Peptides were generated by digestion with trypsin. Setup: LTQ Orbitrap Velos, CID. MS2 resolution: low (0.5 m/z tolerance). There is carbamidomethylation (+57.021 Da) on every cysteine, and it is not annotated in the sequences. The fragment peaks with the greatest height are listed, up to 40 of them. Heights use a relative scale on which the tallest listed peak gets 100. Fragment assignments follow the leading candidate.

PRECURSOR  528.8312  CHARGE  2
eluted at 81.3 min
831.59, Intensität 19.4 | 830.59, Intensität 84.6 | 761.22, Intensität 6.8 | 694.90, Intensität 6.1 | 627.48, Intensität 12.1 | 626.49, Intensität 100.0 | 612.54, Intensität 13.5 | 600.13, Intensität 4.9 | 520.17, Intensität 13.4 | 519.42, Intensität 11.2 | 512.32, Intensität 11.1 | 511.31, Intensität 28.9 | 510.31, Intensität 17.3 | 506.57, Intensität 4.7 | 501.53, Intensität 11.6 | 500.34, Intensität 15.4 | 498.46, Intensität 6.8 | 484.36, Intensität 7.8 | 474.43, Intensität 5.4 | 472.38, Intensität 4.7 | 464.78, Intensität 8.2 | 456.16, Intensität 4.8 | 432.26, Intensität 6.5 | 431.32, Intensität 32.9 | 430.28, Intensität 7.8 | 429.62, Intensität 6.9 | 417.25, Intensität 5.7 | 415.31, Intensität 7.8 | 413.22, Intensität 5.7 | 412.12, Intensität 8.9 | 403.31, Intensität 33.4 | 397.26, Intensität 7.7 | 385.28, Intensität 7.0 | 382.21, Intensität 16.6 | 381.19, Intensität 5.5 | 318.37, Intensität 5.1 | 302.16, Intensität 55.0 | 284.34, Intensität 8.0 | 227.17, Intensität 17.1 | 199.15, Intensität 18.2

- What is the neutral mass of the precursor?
  The neutral mass is 1055.648 Da, from (m/z − 1.00728) × 2.

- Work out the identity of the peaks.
  - y4+, 430.28
- y6+, 626.49
- y8+, 830.59
- y9++, 472.38
- b2+, 227.17
- b3+, 284.34
- b4+, 431.32
- b6+, 627.48
- b5-H2O+, 510.31
- a2+, 199.15
- a4+, 403.31
- precursor-H2O++, 520.17
- b4+ isotope, 432.26
- y8+ isotope, 831.59

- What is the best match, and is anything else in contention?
  LIGFPVVGVR
Estimated confidence: 0.99
Competing matches: none found